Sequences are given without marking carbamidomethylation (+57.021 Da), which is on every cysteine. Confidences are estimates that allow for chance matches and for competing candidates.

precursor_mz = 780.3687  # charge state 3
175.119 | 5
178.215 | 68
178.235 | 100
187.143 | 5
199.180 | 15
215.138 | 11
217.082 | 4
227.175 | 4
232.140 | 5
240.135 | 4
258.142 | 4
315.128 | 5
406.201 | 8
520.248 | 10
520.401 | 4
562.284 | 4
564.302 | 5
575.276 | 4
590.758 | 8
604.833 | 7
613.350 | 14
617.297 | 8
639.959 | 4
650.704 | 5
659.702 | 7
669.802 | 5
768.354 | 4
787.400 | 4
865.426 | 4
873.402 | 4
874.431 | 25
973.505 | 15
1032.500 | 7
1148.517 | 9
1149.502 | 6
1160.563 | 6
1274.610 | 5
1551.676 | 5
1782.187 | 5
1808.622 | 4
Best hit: KEEEPSLHDDWVSAVNGSSPR, probability 90%
Calculated mass: 2338.0826 Da; Mass error: +0.7 ppm; Matched intensity: 19%; Bond coverage: 8 of 20; Neutral mass: 2338.084 Da; Order not fixed by the main ion series: K1-E2, E3-D9, A14-V15, N16-P20
Fragment ions:
* 175.119 = y1
* 240.135 = b2-18
* 258.142 = b2
* 590.758 = b10^2
* 617.297 = y6
* 787.400 = y8
* 874.431 = y9
* 973.505 = y10
* 1274.610 = y12

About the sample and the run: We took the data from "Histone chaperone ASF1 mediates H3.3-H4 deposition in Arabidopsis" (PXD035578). Sample: Arabidopsis thaliana. Recorded for this sample: strain: Col-0; method: IP-MS, 140 min gradient, Orbitrap. Peptides were generated by digestion with trypsin. Method used for fragmentation: HCD.